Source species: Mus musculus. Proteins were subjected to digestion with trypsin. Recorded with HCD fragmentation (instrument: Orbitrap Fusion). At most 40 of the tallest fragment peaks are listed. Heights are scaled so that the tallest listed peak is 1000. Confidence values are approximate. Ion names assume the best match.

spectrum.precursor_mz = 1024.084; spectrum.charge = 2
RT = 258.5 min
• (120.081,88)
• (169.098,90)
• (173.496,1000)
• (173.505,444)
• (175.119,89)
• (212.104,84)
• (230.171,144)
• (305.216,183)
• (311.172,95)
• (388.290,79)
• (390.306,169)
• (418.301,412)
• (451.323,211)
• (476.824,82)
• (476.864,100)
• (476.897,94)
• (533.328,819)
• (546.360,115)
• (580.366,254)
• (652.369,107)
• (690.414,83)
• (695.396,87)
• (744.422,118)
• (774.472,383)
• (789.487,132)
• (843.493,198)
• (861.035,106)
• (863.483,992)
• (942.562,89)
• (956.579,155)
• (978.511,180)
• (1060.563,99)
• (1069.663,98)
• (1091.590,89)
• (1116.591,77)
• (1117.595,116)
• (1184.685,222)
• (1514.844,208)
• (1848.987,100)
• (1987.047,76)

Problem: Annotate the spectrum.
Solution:
y1+ +K[TMTpro] 451.323
y2+ +E 580.366
y3+ +D 695.396
y5+ +PA 863.483
y6+ +D 978.511
y7+ +L 1091.590
y11+ 1514.844
b1+ +[TMTpro]-I 418.301
b2+ +D 533.328
b4+ +PN 744.422
b5+ +V 843.493
b6+ +L 956.579
b7+ +L 1069.663
b8+ +D 1184.685
a1+ 390.306
PA internal 169.098
PN internal 212.104
PNV internal 311.172
PNVLLD internal 652.369
whole tag 305.216

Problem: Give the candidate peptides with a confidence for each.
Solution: [TMTpro]-IDPNVLLDPADEK[TMTpro]
How sure: 0.99

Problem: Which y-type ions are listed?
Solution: y1, y2, y3, y5, y6, y7 and y11.

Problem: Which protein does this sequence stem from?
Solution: RNA polymerase II-associated factor 1 homolog (Paf1, Q8K2T8), residues 94 to 106.

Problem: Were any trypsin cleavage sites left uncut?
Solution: The peptide contains none.

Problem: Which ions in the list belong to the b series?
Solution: b1, b2, b4, b5, b6, b7 and b8.